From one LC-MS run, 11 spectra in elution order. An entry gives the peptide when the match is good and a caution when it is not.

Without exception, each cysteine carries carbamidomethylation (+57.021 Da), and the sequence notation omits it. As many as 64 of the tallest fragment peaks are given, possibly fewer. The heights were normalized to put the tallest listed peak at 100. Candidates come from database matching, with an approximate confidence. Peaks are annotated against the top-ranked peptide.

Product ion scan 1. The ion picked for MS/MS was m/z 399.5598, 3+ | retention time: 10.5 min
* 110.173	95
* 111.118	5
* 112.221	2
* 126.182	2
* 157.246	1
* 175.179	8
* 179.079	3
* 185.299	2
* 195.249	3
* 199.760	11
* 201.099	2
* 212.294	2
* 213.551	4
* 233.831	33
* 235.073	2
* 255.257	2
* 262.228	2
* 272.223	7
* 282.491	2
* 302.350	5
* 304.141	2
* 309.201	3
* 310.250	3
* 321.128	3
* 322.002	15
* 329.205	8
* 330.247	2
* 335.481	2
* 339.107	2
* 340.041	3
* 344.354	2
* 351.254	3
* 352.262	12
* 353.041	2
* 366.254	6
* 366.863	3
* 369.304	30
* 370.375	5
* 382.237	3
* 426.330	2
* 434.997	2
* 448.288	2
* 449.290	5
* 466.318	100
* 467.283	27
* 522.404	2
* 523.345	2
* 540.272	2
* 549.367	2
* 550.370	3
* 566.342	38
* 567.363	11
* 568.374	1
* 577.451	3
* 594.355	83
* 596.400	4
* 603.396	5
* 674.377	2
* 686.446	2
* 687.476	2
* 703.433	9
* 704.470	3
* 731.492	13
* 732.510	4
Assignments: 674.377 [y6]
Match: RATPPAHPPPR (60%)

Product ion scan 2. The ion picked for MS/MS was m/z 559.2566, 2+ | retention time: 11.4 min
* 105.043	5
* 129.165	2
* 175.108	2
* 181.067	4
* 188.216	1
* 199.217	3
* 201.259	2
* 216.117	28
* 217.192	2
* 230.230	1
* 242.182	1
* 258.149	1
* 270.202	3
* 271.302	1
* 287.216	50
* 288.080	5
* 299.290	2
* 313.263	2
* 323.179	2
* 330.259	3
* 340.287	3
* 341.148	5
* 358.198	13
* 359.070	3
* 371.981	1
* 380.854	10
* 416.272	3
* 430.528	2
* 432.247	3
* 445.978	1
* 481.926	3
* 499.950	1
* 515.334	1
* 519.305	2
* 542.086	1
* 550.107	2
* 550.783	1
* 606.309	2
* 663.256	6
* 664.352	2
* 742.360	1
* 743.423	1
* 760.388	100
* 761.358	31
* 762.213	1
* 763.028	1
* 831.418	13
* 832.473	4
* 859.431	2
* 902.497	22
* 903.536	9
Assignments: 341.148 [b4-NH3]
Match: SQAAPGSSPCR (60%)

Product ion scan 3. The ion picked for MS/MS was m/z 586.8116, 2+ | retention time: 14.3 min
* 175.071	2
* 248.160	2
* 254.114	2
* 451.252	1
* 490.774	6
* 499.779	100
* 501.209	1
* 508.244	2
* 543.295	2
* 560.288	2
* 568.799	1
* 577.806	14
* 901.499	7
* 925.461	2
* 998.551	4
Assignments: 175.071 [b2], 248.160 [y2], 254.114 [b3-H2O], 451.252 [y8 2+], 490.774 [y9-H2O 2+], 499.779 [y9 2+], 543.295 [y10 2+], 577.806 [parent-H2O 2+], 901.499 [y8], 925.461 [b9], 998.551 [y9]
Match: SSPPEGKLETK (90%)
Chemical formula: C50H85N13O19 | Error: +0.2 ppm

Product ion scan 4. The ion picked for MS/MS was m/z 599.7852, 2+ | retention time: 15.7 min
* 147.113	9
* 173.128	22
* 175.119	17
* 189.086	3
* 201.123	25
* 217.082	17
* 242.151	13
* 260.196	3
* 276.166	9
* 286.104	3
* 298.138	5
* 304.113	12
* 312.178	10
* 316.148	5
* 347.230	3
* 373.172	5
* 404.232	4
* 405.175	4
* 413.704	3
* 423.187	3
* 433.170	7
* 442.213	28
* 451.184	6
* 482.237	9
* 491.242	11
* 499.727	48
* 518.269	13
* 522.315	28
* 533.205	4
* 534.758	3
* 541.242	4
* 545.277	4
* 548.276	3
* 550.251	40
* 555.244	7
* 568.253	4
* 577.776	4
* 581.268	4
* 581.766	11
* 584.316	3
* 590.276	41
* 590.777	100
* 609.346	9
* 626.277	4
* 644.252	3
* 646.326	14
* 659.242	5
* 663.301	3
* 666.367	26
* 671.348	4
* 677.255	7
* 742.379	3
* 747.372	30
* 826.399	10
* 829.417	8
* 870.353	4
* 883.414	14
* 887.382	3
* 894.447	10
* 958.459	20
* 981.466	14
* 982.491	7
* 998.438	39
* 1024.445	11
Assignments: 173.128 [a2], 175.119 [y1], 189.086 [internal TD-CO], 201.123 [b2], 217.082 [internal TD], 298.138 [b3-H2O], 312.178 [y2], 316.148 [b3], 373.172 [b4], 413.704 [y7 2+], 442.213 [y8 2+], 499.727 [y9 2+], 522.315 [y4], 533.205 [b5], 541.242 [y10-H2O 2+], 550.251 [y10 2+], 590.777 [parent-H2O 2+], 609.346 [y5], 659.242 [b7-H2O], 666.367 [y6], 677.255 [b7], 826.399 [y7], 883.414 [y8], 887.382 [b9], 998.438 [y9], 1024.445 [b10]
Match: VTDGCGSPLHR (99%)
Chemical formula: C48H79N17O17S | Error: -0.2 ppm

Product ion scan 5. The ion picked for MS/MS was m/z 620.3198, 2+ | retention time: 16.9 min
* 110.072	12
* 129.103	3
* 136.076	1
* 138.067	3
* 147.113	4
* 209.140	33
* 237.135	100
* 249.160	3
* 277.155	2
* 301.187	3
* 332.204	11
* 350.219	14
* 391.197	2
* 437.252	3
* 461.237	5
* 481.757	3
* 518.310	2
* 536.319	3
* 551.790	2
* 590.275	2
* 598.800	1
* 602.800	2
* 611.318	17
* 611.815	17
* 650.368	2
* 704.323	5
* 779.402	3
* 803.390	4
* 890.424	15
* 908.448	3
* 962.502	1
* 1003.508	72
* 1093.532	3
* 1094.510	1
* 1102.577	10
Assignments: 110.072 [imm(H)], 129.103 [y1-H2O], 147.113 [y1], 209.140 [a2], 237.135 [b2], 350.219 [b3], 437.252 [b4], 461.237 [y4], 518.310 [b5-H2O], 536.319 [b5], 551.790 [y10 2+], 590.275 [y5], 611.318 [parent-H2O 2+], 611.815 [parent-H2O 2+ isotope], 650.368 [b6], 704.323 [y6], 779.402 [b7], 803.390 [y7], 890.424 [y8], 908.448 [b8], 1003.508 [y9], 1093.532 [b10], 1102.577 [y10]
Match: HVLSVNEEGQK (99%)
Chemical formula: C52H86N16O19 | Error: -0.4 ppm

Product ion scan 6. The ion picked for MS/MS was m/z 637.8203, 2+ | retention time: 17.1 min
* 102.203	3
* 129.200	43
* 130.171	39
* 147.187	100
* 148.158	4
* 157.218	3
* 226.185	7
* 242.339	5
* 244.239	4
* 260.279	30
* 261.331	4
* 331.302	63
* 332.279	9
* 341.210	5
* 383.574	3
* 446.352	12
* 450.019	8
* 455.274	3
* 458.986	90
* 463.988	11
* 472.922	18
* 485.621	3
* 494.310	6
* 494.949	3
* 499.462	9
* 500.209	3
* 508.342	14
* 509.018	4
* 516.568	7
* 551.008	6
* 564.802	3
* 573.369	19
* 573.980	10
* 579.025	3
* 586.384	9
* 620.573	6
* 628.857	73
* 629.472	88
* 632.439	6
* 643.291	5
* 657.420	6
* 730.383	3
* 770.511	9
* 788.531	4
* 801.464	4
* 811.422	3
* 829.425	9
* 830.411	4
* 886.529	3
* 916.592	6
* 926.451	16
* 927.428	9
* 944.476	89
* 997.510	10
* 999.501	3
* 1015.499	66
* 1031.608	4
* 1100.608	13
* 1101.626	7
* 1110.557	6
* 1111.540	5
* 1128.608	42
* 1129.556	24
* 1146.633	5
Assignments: 643.291 [b5]
Match: ENDQRSVDALK (55%)

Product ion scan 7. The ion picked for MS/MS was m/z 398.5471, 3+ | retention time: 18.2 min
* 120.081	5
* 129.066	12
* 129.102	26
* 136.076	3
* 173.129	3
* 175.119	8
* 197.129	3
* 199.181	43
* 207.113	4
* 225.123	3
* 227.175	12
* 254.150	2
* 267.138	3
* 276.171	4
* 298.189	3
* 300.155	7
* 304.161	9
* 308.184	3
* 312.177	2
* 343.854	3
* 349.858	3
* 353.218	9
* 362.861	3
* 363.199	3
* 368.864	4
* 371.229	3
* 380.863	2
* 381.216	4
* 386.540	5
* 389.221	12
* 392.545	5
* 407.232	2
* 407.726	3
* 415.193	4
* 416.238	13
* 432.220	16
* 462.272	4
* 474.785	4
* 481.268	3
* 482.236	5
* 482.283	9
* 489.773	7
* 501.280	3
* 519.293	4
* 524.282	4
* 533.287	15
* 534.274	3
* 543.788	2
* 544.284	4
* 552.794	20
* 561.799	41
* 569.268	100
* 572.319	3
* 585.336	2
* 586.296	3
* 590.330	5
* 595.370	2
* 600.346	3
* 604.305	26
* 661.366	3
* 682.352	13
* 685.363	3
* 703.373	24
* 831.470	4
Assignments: 120.081 [imm(F)], 129.066 [b2], 175.119 [y1], 267.138 [y4 2+], 276.171 [internal FK], 304.161 [y2], 392.545 [parent-H2O 3+], 407.232 [y7-H2O 2+], 407.726 [y7-NH3 2+], 415.193 [y3-NH3], 416.238 [y7 2+], 432.220 [y3], 462.272 [internal SFKV], 489.773 [y8 2+], 524.282 [y9-H2O 2+], 533.287 [y9 2+], 552.794 [y10-H2O 2+], 561.799 [y10 2+], 572.319 [b6-H2O], 586.296 [y5-H2O], 590.330 [b6], 604.305 [y5], 661.366 [b7], 685.363 [y6-H2O], 703.373 [y6], 831.470 [y7]
Match: AGSFKVATQER (99%)
Chemical formula: C51H84N16O17 | Error: -0.5 ppm

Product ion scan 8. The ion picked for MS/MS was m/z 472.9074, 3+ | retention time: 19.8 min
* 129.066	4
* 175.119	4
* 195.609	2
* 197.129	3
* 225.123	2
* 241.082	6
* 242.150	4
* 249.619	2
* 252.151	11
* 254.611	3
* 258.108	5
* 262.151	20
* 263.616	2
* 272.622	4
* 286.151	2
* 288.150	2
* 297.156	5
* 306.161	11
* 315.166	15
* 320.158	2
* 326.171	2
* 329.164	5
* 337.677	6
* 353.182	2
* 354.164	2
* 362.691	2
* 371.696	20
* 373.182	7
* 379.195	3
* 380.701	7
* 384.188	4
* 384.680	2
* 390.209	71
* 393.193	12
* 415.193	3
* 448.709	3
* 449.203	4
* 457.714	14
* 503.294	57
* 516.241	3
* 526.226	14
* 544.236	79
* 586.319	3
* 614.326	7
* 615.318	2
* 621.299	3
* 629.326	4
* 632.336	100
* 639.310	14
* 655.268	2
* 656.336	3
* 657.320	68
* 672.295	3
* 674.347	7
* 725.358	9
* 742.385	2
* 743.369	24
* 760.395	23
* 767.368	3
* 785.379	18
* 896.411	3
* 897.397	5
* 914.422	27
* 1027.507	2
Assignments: 175.119 [y1], 195.609 [y3 2+], 242.150 [internal IQ], 252.151 [y4 2+], 258.108 [internal QE], 262.151 [y2], 263.616 [b4-H2O 2+], 272.622 [b4 2+], 286.151 [b2], 320.158 [b5-H2O 2+], 329.164 [b5 2+], 371.696 [y6-H2O 2+], 373.182 [y3-NH3], 380.701 [y6 2+], 384.188 [b6-H2O 2+], 384.680 [b6-NH3 2+], 390.209 [y3], 393.193 [b6 2+], 415.193 [b3], 448.709 [b7-H2O 2+], 449.203 [b7-NH3 2+], 457.714 [b7 2+], 503.294 [y4], 516.241 [a4], 526.226 [b4-H2O], 544.236 [b4], 614.326 [y5-H2O], 629.326 [a5], 632.336 [y5], 639.310 [b5-H2O], 657.320 [b5], 742.385 [y6-H2O], 743.369 [y6-NH3], 760.395 [y6], 767.368 [b6-H2O], 785.379 [b6], 896.411 [b7-H2O], 897.397 [b7-NH3], 914.422 [b7], 1027.507 [b8]
Match: EREEIQEIQSR (99%)
Chemical formula: C57H97N19O23 | Error: -0.1 ppm

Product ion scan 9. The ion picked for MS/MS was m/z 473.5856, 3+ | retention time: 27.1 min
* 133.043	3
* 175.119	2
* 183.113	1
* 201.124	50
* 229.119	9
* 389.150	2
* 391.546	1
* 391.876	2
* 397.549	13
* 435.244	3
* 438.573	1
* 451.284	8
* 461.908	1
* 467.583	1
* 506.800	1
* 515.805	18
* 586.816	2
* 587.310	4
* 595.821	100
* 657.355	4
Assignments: 133.043 [imm(C(cam))], 175.119 [y1], 201.124 [a2], 229.119 [b2], 389.150 [b3], 397.549 [y9 3+], 435.244 [y10 3+], 451.284 [y7 2+], 467.583 [parent-H2O 3+], 506.800 [y8-H2O 2+], 515.805 [y8 2+], 586.816 [y9-H2O 2+], 587.310 [y9-NH3 2+], 595.821 [y9 2+]
Match: DICESILERKR (90%)
Chemical formula: C58H103N19O20S | Error: +0.2 ppm

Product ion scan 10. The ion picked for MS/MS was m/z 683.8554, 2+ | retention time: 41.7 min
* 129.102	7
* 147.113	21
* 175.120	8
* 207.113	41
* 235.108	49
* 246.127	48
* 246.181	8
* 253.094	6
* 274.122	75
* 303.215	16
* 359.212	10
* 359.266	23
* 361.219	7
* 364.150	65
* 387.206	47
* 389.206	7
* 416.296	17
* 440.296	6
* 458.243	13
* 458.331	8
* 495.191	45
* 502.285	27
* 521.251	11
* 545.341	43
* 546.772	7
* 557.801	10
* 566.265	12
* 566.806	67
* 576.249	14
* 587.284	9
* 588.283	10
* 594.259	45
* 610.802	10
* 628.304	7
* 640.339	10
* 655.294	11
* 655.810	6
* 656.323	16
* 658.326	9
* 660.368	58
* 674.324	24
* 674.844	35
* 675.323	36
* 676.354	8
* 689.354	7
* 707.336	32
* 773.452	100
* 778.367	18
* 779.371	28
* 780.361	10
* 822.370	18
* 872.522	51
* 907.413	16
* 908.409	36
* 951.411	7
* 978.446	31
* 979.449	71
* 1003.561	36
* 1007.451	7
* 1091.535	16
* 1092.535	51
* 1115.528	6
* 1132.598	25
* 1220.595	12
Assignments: 129.102 [y1-H2O], 147.113 [y1], 207.113 [a2], 235.108 [b2], 303.215 [y2], 364.150 [b3], 416.296 [y3], 495.191 [b4], 502.285 [y8 2+], 545.341 [y4], 557.801 [y9-H2O 2+], 566.265 [a5], 566.806 [y9 2+], 576.249 [b5-H2O], 594.259 [b5], 610.802 [b10 2+], 640.339 [y10 2+], 660.368 [y5], 674.844 [parent-H2O 2+], 773.452 [y6], 822.370 [b7], 872.522 [y7], 951.411 [b8], 1003.561 [y8], 1132.598 [y9], 1220.595 [b10]
Match: SFEMVLDEIRK (99%)
Chemical formula: C60H99N15O19S | Error: +0.0 ppm

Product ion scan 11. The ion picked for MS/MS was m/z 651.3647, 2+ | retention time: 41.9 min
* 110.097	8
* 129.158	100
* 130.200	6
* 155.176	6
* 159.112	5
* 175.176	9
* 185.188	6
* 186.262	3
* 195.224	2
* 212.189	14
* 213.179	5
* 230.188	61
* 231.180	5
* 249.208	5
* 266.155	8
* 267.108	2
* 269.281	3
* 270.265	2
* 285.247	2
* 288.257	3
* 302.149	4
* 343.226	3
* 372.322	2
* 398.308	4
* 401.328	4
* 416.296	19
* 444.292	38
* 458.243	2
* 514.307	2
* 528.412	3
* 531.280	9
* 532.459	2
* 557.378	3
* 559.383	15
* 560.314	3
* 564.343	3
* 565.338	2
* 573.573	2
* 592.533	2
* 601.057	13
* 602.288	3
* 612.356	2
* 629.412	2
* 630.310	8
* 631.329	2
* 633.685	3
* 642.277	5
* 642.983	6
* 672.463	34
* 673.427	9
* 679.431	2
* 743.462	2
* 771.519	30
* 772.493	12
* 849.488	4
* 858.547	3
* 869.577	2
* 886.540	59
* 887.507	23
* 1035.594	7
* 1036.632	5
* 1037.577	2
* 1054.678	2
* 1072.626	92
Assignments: 444.292 [y4]
Match: TKWDVLDGVIR (60%)

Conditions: Experimental condition: run type: standard. Method used for fragmentation: HCD. The peptides are synthetic standards.